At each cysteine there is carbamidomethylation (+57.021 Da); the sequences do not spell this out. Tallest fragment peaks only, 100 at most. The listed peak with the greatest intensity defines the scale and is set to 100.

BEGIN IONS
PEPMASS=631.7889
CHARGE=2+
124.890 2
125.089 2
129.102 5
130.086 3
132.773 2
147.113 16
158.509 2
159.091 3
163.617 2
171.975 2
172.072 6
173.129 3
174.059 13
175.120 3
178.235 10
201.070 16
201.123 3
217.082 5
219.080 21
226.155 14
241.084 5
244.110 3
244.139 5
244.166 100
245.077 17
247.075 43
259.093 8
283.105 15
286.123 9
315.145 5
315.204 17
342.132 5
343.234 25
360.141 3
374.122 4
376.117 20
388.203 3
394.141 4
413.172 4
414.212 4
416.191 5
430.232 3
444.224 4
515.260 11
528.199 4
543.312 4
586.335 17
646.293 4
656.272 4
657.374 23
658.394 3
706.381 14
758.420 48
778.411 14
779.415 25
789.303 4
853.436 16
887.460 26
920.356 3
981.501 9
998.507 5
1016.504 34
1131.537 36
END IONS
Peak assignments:
147.113 → y1
244.166 → y2
343.234 → y3
586.335 → y5
657.374 → y6
758.420 → y7
887.460 → y8
1016.504 → y9
1131.537 → y10
247.075 → b2
376.117 → b3
129.102 → y1-H2O
130.086 → y1-NH3
226.155 → y2-H2O
219.080 → a2
217.082 → int. DE-CO
241.084 → int. EE-H2O
244.110 → int. GW
245.077 → int. DE
259.093 → int. EE
315.145 → int. AGW
342.132 → int. EET-H2O
360.141 → int. EET
374.122 → int. DEE
414.212 → int. AGWV
416.191 → int. TAGW
159.091 → Imm-W
Top candidate: MDEETAGWVPK [99%]
Elemental formula: C55H83N13O19S; Calculated monoisotopic mass: 1261.5649 Da; Precursor mass error: -1.3 ppm; Cleavages seen: 9 of 10; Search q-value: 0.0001; Source protein: Protein FAM177A1 (LOC113495653, A0A7E5VPP3); Protein's organism: Trichoplusia ni; Neutral mass: 1261.563 Da; Order taken from the database: G7-W8

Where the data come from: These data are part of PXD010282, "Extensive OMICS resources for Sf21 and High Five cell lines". Organisms in this study: Spodoptera frugiperda and Trichoplusia ni. Sample details: strain: High Five; material: cells; extract: tryptic peptides, high pH reversed-phase prefractionated; method: MaxQuant Andromeda peak list, HCD FTMS. Proteins were digested with trypsin. Multiply charged fragments may be listed at their singly charged m/z, since the data were charge-deconvoluted.